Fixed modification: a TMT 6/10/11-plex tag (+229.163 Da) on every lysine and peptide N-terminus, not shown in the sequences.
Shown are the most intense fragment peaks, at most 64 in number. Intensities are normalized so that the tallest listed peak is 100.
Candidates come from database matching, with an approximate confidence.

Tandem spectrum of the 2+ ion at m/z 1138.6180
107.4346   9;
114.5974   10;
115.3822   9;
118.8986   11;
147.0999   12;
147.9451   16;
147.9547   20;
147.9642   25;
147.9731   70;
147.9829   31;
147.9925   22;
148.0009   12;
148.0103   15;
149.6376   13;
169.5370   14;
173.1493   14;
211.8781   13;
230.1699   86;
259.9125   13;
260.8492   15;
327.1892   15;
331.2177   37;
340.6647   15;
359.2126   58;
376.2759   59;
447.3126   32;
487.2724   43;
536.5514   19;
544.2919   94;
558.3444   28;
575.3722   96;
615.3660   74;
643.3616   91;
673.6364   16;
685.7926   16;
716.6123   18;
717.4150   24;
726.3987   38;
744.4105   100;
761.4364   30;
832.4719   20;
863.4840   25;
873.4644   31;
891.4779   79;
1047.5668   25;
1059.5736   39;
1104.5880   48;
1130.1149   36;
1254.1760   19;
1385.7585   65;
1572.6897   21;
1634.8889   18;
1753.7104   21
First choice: EQGVTFPAIGSQAADQAK
ID confidence: firm
Modifications: only the fixed ones | Calculated monoisotopic mass: 2275.2214 Da | Mass error: +0.0 ppm | Matched intensity: 69% | Cleavages seen: 14 of 17 | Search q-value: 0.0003 | Protein match: Signal transducing adaptor molecule (STAM, A0A8C0NBW7) | Protein positions: 137-154 | Species: Canis lupus | Measured neutral mass: 2275.221 Da | Order not fixed by the main ion series: P7-A8, S11-Q12, A14-D15
Ions assigned: 744.4105 is b5, 575.3722 is y3, 544.2919 is b3, 643.3616 is b4, 230.1699 is tag ion, 891.4779 is b6, 615.3660 is a4, 1385.7585 is y12, 376.2759 is y1, 359.2126 is b1, 1104.5880 is y9, 487.2724 is b2, 1059.5736 is b8, 726.3987 is b5-H2O, 331.2177 is a1, 1130.1149 is precursor-NH3++, 447.3126 is y2, 873.4644 is b6-H2O, 761.4364 is y5, 558.3444 is y3-NH3, 863.4840 is a6, 1047.5668 is y8, 832.4719 is y6

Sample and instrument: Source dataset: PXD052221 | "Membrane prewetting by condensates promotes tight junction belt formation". The sample under study is from Canis lupus familiaris. Conditions of this sample: strain: MDCK-II. The digestion used trypsin. Spectra were acquired on Orbitrap Fusion Lumos.